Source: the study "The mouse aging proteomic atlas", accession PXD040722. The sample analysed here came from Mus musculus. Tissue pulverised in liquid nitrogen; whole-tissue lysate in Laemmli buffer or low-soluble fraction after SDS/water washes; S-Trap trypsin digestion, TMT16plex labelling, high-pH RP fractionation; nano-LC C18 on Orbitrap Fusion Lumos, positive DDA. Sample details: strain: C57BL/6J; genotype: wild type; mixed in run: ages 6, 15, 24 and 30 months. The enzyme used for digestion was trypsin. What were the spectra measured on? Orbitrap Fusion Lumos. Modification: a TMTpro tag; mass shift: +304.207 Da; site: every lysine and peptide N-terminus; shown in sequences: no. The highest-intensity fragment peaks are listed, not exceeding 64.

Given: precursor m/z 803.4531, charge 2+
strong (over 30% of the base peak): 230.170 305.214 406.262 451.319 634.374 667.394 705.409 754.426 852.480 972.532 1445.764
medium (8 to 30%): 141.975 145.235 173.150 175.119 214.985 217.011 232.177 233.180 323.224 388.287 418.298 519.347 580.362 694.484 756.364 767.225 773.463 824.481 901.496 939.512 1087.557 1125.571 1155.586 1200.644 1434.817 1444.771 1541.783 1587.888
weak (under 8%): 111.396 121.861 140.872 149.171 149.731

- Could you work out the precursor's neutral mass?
  That works out to 1604.892 Da: (m/z − 1.00728) × 2.

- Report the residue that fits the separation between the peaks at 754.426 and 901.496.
  Measured gap 147.070 versus residue mass 147.068: a match to phenylalanine (F).

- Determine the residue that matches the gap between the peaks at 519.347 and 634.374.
  That is a gap of 115.027, so it matches aspartate (D) (residue mass 115.027).

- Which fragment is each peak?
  [(451.32, "y1"), (580.36, "y2"), (667.39, "y3"), (754.43, "y4"), (901.50, "y5"), (972.53, "y6"), (1087.56, "y7"), (1200.64, "y8"), (406.26, "b1"), (519.35, "b2"), (634.37, "b3"), (705.41, "b4"), (852.48, "b5"), (939.51, "b6"), (1155.59, "b8"), (824.48, "a5"), (305.21, "tag ion")]

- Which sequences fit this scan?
  TLDAFSSEK
Confidence in the match: secure

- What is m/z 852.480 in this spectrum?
  m/z 852.480 is labelled b5, which refers to the first 5 residues (TLDAF), charge 1+.

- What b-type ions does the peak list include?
  b1, b2, b3, b4, b5, b6 and b8.